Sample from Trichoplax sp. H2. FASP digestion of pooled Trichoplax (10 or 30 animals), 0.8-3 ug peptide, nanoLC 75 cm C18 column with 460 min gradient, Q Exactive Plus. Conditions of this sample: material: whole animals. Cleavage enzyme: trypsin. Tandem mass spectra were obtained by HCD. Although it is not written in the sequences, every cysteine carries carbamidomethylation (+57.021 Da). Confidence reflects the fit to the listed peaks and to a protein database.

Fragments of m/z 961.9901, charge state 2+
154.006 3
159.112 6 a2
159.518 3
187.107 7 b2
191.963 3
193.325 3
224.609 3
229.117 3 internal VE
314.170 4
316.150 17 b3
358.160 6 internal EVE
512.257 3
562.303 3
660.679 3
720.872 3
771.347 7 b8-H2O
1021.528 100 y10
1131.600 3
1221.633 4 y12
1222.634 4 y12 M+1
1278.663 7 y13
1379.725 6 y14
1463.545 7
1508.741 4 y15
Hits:
1. SVEVETGSIPGFSANSTLK (confidence 0.90)
Formula: C83H135N21O31 | Precursor error: +1.2 ppm | Cleavages seen: 7 of 18 | Observed mass: 1921.966 Da | Order taken from the database: S1-V2, S8-I9, P10-K19